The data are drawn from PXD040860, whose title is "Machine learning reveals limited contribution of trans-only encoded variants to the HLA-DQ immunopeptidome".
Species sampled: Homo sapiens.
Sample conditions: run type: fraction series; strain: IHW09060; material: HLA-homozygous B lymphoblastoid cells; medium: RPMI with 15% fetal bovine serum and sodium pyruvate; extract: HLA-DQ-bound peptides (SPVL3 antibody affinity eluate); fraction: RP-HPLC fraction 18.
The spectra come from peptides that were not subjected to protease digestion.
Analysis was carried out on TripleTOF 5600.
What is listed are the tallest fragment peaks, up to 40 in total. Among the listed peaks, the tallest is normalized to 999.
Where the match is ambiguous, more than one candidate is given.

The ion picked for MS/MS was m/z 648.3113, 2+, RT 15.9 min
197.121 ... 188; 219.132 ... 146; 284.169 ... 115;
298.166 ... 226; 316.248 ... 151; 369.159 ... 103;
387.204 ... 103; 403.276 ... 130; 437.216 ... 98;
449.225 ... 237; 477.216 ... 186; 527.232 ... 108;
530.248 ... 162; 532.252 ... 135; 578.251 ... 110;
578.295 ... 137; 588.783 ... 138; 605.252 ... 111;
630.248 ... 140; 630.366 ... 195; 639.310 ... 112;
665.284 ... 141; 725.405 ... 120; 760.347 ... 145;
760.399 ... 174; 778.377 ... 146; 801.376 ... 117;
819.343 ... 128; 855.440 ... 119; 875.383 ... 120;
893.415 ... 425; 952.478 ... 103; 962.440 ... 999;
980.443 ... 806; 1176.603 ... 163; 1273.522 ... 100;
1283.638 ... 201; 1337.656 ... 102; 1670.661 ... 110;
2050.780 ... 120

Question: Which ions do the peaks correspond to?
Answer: [(219.132, "y2"), (298.166, "y3-H2O"), (477.216, "b4"), (530.248, "b10-H2O++"), (578.251, "b5"), (588.783, "b11++"), (639.310, "p-H2O++"), (665.284, "b6"), (760.347, "b7-H2O"), (778.377, "b7"), (801.376, "y8-H2O"), (875.383, "b8-H2O"), (893.415, "b8"), (962.440, "b9-H2O"), (980.443, "b9")]

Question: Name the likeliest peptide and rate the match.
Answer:
* (pyro)-QVEHTSLDSPVT - firm, 99%

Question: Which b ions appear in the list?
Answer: b4, b5, b6, b7, b8, b9 and b11.